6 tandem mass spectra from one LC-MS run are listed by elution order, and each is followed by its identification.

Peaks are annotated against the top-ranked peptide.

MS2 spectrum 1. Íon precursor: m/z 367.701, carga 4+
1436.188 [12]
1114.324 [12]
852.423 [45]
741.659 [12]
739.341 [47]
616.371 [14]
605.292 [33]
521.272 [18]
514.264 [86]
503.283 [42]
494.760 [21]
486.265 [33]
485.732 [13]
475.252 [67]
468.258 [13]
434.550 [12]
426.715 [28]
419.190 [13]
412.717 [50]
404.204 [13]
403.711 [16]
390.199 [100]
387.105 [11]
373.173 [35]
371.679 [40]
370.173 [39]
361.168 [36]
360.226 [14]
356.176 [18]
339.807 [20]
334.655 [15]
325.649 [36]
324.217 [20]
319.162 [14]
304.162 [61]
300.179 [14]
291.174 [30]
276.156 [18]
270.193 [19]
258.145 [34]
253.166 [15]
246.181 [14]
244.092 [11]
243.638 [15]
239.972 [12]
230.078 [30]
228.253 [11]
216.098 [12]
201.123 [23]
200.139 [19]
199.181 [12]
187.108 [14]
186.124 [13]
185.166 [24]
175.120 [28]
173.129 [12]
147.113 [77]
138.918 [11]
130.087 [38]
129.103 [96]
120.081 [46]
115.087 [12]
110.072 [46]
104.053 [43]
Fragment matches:
y1: 147.113
y2: 276.156
y3: 390.199
y4: 503.283
y5: 616.371
b2: 200.139
b6 2+: 334.655
b7: 739.341
b7 2+: 370.173
b8: 852.423
b8 2+: 426.715
y1-H2O: 129.103
y1-NH3: 130.087
y2-H2O: 258.145
y3-NH3: 373.173
b6-H2O 2+: 325.649
b7-H2O 2+: 361.168
H immonium: 110.072
Peptide candidates:
* AKEDHSAILLNEK: 0.99

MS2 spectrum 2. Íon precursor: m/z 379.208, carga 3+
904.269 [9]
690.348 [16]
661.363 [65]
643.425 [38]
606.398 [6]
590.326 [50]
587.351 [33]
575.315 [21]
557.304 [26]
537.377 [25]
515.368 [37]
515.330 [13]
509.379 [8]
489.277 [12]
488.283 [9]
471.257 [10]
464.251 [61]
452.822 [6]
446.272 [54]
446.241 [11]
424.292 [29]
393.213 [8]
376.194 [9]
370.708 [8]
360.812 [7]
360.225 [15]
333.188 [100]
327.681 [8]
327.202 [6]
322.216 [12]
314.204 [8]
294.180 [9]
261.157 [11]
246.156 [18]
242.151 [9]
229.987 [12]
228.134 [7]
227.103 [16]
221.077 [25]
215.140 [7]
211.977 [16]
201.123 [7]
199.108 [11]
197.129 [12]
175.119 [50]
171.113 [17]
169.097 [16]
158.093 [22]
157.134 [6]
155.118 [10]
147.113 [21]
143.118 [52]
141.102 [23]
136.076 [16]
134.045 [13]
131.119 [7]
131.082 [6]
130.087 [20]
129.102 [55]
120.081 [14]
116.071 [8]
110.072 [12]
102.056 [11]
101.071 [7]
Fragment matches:
y1: 175.119
y2: 246.156
y3: 333.188
y4: 446.272
y5: 575.315
b3: 393.213
b4: 464.251
b6: 690.348
y1-NH3: 158.093
y5-H2O: 557.304
y6-H2O 2+: 327.681
b4-H2O: 446.241
E immonium: 102.056
Y immonium: 136.076
Peptide candidates:
* KYTAPEISAR: 0.99

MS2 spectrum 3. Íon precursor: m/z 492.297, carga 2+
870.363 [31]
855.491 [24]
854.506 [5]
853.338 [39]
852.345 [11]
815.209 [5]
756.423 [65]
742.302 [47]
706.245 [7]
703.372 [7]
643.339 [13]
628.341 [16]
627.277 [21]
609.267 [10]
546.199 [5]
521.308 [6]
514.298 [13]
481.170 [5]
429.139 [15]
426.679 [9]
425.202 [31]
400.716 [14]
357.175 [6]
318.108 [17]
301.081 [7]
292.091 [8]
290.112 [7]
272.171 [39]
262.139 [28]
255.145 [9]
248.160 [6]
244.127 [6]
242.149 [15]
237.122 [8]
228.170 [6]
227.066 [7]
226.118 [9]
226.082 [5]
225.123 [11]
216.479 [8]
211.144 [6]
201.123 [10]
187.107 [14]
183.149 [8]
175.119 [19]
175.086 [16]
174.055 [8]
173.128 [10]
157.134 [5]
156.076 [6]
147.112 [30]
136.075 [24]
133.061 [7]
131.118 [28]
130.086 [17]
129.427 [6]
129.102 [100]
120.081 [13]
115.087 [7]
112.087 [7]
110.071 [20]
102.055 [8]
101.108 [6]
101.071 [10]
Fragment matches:
y1: 175.119
y2: 272.171
y4: 514.298
y5: 643.339
y6: 756.423
y7: 855.491
b2: 228.170
y2-NH3: 255.145
b2-NH3: 211.144
a1: 101.108
E immonium: 102.055
R-NH3 immonium: 112.087
Peptide candidates:
* KVLEIEPR: 0.99

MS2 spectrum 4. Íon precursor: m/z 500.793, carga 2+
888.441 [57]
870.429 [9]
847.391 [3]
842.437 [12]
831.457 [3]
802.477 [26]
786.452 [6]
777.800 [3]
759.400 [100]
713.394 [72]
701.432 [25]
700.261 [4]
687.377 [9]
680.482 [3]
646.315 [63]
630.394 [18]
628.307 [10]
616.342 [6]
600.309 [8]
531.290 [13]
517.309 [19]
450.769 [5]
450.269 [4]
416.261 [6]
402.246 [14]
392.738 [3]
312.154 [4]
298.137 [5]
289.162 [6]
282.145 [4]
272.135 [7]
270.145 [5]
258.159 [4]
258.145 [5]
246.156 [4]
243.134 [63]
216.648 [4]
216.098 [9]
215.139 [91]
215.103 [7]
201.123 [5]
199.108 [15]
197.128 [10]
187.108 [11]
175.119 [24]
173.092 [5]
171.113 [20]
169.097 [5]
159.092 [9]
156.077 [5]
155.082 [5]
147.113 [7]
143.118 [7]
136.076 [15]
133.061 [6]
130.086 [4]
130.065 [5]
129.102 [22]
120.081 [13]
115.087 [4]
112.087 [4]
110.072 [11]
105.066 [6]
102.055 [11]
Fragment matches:
y1: 175.119
y4: 416.261
y5: 517.309
y6: 630.394
y7: 701.432
y8: 802.477
y9 2+: 450.269
b2: 199.108
y8-H2O 2+: 392.738
b3-H2O: 282.145
a2: 171.113
R-NH3 immonium: 112.087
Peptide candidates:
* TPTALTALGR: 0.99

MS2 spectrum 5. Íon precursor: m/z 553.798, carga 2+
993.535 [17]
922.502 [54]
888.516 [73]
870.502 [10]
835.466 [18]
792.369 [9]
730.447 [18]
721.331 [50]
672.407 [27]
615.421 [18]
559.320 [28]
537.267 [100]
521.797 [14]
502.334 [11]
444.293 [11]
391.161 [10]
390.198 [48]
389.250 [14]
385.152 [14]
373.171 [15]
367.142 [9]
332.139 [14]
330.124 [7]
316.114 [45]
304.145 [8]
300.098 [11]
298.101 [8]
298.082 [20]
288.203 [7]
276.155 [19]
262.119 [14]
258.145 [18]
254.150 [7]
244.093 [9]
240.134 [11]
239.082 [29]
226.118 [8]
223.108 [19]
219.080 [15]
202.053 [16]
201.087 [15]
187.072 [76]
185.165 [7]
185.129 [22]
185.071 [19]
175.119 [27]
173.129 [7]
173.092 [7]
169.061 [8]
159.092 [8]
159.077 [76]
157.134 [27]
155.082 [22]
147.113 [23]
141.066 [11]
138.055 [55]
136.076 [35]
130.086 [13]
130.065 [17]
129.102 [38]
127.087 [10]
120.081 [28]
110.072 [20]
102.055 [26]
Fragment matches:
y1: 175.119
y2: 288.203
y3: 389.250
y4: 502.334
y5: 615.421
y6: 730.447
y8: 888.516
b2: 219.080
y8-H2O: 870.502
b2-CH4SO: 155.082
precursor-CH4SO 2+: 521.797
Peptide candidates:
* AM(+15.99)GTDLLTIR: 0.90

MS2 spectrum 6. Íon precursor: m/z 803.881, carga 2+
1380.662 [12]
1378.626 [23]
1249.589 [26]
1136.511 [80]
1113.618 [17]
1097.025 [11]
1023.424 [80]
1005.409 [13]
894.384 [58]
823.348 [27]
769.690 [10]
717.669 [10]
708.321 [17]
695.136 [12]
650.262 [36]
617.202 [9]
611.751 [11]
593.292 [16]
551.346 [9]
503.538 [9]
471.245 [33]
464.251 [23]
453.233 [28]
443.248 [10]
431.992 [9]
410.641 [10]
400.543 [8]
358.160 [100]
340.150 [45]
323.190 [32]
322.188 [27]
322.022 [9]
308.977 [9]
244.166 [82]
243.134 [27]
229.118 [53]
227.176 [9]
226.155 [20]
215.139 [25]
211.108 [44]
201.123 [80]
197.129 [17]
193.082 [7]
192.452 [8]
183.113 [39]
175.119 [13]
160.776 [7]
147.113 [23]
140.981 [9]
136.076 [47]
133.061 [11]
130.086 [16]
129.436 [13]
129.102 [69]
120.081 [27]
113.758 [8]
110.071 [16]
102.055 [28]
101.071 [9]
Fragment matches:
y1: 147.113
y2: 244.166
y4: 464.251
y5: 593.292
y6: 708.321
y7: 823.348
y8: 894.384
y9: 1023.424
y10: 1136.511
y11: 1249.589
y12: 1378.626
b2: 229.118
b3: 358.160
b4: 471.245
y1-H2O: 129.102
y1-NH3: 130.086
y2-H2O: 226.155
y9-H2O: 1005.409
b2-H2O: 211.108
b3-H2O: 340.150
b4-H2O: 453.233
a1: 102.055
a2: 201.123
a4: 443.248
internal-EI-CO: 215.139
internal-IL: 227.176
internal-EI: 243.134
Y immonium: 136.076
Peptide candidates:
* EVEILEADDEGYPK: 0.99

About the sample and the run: The study covers Homo sapiens and Mycobacterium tuberculosis H37Rv. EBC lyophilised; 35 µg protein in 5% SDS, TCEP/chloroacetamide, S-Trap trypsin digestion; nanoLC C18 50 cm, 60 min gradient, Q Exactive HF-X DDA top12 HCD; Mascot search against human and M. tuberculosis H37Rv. Experimental condition: material: exhaled breath condensate; extract: total protein, trypsin digest. The enzyme used for digestion was trypsin. Run on Q Exactive HF-X.